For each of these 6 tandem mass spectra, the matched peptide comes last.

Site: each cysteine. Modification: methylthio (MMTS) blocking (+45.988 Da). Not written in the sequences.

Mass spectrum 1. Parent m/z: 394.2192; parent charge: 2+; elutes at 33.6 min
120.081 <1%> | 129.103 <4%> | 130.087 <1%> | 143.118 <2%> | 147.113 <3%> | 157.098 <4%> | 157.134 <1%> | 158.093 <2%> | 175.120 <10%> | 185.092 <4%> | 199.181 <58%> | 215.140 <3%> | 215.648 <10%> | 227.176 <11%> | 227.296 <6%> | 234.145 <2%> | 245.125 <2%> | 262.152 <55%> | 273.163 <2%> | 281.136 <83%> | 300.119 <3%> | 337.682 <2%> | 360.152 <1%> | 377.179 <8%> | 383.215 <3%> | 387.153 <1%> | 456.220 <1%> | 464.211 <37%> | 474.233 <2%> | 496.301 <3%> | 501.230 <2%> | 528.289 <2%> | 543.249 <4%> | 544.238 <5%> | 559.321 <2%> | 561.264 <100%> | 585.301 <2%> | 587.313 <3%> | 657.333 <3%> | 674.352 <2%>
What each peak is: 175.120 y1 +R, 262.152 y2 +S, 377.179 y3 +D, 464.211 y4 +S, 561.264 y5 +P, 281.136 y5^2+, 674.352 y6 +L, 337.682 y6^2+, 227.176 b2 +LL, 158.093 y1-17, 245.125 y2-17, 360.152 y3-17, 543.249 y5-18, 544.238 y5-17, 199.181 a2, 157.098 int PS-28, 185.092 int PS, 300.119 int PSD, 387.153 int PSDS
Interpretation: LLPSDSR (prob. 99%)
PTMs: none
Mass error: +0.4 ppm
Bonds covered: 6 of 6
Residues whose order the peaks leave open: none

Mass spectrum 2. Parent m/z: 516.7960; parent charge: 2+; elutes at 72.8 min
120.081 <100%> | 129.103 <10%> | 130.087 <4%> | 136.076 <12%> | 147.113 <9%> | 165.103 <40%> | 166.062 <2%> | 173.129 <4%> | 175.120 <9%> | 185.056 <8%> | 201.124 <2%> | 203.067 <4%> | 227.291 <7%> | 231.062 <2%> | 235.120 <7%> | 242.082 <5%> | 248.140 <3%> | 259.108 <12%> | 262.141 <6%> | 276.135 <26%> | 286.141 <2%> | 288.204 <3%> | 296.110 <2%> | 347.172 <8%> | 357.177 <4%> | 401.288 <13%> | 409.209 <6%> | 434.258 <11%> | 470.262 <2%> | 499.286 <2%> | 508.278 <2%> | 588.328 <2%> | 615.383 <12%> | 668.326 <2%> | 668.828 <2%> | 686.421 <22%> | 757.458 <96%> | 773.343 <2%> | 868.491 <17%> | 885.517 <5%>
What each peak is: 175.120 y1 +R, 288.204 y2 +L, 401.288 y3 +I, 615.383 y5 +VD, 686.421 y6 +A, 757.458 y7 +A, 885.517 y8 +Q, 276.135 b2 +FQ, 347.172 b3 +A, 499.286 y4-17, 868.491 y8-17, 434.258 y8-18^2+, 259.108 b2-17, 248.140 a2, 286.141 int AVD, 357.177 int AAVD, 120.081 F immonium
Interpretation: FQAAVDILR (prob. 99%)
PTMs: none
Mass error: +1.0 ppm
Bonds covered: 7 of 8
Residues whose order the peaks leave open: V5-D6

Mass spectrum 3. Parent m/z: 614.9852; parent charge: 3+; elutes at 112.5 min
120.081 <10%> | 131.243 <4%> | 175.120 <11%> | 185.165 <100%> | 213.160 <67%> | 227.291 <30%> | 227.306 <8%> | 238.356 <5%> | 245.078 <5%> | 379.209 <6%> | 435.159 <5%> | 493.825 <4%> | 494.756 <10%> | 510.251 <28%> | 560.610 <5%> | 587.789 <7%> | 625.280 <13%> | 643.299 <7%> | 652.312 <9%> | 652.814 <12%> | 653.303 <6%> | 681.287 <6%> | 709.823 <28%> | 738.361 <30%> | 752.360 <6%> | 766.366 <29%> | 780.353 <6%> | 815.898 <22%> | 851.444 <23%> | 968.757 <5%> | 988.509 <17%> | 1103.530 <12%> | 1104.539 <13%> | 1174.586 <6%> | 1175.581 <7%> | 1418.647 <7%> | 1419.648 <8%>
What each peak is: 175.120 y1 +R, 379.209 y3 +GF, 510.251 y4 +M, 625.280 y5 +D, 738.361 y6 +L, 851.444 y7 +L, 988.509 y8 +H, 494.756 y8^2+, 1103.530 y9 +D, 1174.586 y10 +A, 587.789 y10^2+, 652.312 y11^2+ +E, 1418.647 y12 +D, 709.823 y12^2+, 766.366 y13^2+ +L, 815.898 y14^2+ +V, 213.160 b2 +VL, 643.299 y11-18^2+, 185.165 a2, 245.078 int DE, 120.081 F immonium, 652.814 y11^2+ 13C, 1104.539 y9 13C, 1175.581 y10 13C, 1419.648 y12 13C
Interpretation: VLVLDEADHLLDMGFR (prob. 99%)
PTMs: none
Mass error: -0.4 ppm
Bonds covered: 13 of 15
Residues whose order the peaks leave open: V1-L2, G14-F15

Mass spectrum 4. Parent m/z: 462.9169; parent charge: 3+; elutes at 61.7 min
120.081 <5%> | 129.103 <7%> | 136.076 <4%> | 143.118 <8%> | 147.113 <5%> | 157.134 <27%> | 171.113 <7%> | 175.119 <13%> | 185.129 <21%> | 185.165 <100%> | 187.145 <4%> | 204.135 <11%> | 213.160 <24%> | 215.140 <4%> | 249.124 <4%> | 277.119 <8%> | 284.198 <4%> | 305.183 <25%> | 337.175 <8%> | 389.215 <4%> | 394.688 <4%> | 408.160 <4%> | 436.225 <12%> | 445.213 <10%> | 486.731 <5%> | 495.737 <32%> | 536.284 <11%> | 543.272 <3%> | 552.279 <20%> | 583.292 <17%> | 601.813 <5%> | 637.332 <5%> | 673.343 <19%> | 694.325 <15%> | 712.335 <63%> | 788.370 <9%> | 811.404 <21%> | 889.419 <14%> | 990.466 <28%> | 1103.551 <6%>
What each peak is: 175.119 y1 +R, 389.215 y3 +VD, 536.284 y4 +F, 673.343 y5 +H, 337.175 y5^2+, 788.370 y6 +D, 394.688 y6^2+, 889.419 y7 +T, 445.213 y7^2+, 990.466 y8 +T, 495.737 y8^2+, 1103.551 y9 +I, 552.279 y9^2+, 601.813 y10^2+ +V, 637.332 y11^2+ +A, 185.129 b2 +LA, 284.198 b3 +V, 486.731 y8-18^2+, 543.272 y9-18^2+, 157.134 a2, 143.118 int AV-28, 171.113 int AV, 185.165 int VI-28, 187.145 int IT-28, 213.160 int VI, 215.140 int IT, 120.081 F immonium
Interpretation: LAVITTDHFVDR (prob. 99%)
PTMs: none
Mass error: -1.0 ppm
Bonds covered: 10 of 11
Residues whose order the peaks leave open: V10-D11

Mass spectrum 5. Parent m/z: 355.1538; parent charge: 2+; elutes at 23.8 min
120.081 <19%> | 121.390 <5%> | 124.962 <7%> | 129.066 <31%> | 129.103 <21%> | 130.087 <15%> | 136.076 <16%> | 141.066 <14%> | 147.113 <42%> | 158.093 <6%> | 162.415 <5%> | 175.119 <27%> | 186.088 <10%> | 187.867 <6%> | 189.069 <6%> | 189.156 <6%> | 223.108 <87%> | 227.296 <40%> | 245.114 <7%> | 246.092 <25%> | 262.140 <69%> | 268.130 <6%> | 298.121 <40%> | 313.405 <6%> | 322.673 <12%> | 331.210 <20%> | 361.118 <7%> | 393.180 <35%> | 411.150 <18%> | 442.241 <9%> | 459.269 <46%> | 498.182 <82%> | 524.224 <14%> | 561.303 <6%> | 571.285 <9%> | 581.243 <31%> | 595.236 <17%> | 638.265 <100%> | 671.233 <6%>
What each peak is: 147.113 y1 +K, 262.140 y2 +D, 393.180 y3 +M, 524.224 y4 +M, 581.243 y5 +G, 638.265 y6 +G, 129.066 b2 +AG, 186.088 b3 +G, 129.103 y1-18, 130.087 y1-17, 245.114 y2-17, 158.093 a3, 246.092 int GGM
Interpretation: AGGMMDK (prob. 99%)
PTMs: none
Mass error: -0.6 ppm
Bonds covered: 6 of 6
Residues whose order the peaks leave open: none

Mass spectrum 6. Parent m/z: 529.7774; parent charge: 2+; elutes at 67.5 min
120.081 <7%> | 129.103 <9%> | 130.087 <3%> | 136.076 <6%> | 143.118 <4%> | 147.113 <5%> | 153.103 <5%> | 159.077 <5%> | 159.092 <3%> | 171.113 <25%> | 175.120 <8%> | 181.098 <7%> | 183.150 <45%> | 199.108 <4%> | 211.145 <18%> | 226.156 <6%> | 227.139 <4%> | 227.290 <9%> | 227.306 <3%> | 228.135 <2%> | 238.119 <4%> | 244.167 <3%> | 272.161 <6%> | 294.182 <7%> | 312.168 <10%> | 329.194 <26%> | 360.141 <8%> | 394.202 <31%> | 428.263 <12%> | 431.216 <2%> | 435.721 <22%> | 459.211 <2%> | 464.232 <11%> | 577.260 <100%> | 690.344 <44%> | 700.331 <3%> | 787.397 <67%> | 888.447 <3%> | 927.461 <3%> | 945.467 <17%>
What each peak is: 175.120 y1 +R, 329.194 y3 +PG, 428.263 y4 +V, 577.260 y5 +C, 690.344 y6 +I, 787.397 y7 +P, 394.202 y7^2+, 888.447 y8 +T, 945.467 y9 +G, 171.113 b2 +IG, 272.161 b3 +T, 312.168 y3-17, 435.721 y8-18^2+, 927.461 y9-18, 464.232 y9-18^2+, 153.103 b2-18, 143.118 a2, 244.167 a3, 159.077 int GT, 181.098 int TP-18, 183.150 int PI-28, 199.108 int TP, 211.145 int PI, 360.141 int PIC, 459.211 int PICV
Interpretation: IGTPICVPGR (prob. 99%)
PTMs: only the fixed ones
Mass error: -1.0 ppm
Bonds covered: 8 of 9
Residues whose order the peaks leave open: P8-G9

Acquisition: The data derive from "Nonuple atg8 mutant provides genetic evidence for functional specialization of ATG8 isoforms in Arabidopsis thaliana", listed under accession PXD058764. Sample species: Arabidopsis thaliana. Sample conditions: strain: Col-0; material: seedlings, 7-day-old; extract: streptavidin pull-down of biotinylated proteins, on-bead trypsin digest. Digestion enzyme: trypsin. Which instrument and fragmentation? Orbitrap Exploris 480 and HCD.